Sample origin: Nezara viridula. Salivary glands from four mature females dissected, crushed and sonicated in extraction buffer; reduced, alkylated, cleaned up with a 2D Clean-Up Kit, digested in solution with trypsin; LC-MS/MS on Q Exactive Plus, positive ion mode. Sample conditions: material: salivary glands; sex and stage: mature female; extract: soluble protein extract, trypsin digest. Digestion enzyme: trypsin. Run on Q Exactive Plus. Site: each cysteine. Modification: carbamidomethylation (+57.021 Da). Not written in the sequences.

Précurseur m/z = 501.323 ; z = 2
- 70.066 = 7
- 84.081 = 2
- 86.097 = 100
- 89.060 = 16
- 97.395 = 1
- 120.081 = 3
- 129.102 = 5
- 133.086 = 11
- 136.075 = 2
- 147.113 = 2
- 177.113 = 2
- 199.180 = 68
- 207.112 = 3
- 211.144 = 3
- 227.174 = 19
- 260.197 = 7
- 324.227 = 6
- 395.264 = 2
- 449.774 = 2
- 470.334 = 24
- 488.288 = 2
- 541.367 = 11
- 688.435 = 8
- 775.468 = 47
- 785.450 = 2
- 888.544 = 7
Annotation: 147.113 -> y1, 260.197 -> y2, 470.334 -> y4, 541.367 -> y5, 688.435 -> y6, 775.468 -> y7, 888.544 -> y8, 227.174 -> b2, 129.102 -> y1-H2O, 199.180 -> a2, 211.144 -> PL internal, 324.227 -> PLL internal, 395.264 -> APLL internal, 70.066 -> immonium P, 84.081 -> immonium K-NH3, 86.097 -> immonium L/I, 120.081 -> immonium F
Best hit: LLSFAPLLK, 99%
Formula: C50H84N10O11 | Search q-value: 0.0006